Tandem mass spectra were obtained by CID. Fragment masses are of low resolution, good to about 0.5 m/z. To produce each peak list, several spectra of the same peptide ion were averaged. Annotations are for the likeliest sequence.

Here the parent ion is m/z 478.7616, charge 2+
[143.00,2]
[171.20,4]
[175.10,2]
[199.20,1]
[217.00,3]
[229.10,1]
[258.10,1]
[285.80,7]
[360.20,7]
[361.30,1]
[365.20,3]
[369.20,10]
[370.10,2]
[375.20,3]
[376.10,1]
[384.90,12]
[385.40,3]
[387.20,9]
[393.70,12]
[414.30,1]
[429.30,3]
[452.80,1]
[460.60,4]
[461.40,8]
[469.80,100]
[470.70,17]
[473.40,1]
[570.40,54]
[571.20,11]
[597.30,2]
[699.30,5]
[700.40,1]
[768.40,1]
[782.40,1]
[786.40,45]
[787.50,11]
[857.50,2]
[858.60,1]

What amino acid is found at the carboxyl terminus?
That is arginine (R).

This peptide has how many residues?
It contains 9 residues.

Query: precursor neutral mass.
With 1.00728 as the proton mass, (m/z − 1.00728) × 2 = 955.509 Da.

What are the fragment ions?
y1 (175.10), y3 (360.20), y5 (570.40), y5++ (285.80), y6 (699.30), y7 (786.40), y7++ (393.70), y8 (857.50), y8++ (429.30), b2 (171.20), b4 (387.20), b6 (597.30), b8 (782.40), y7-H2O++ (384.90), b4-H2O (369.20), prec-H2O++ (469.80), y3 13C (361.30), b4-H2O 13C (370.10), y6 13C (700.40), y7 13C (787.50), y8 13C (858.60)

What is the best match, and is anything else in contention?
VASEPIGQR
Reliability: confident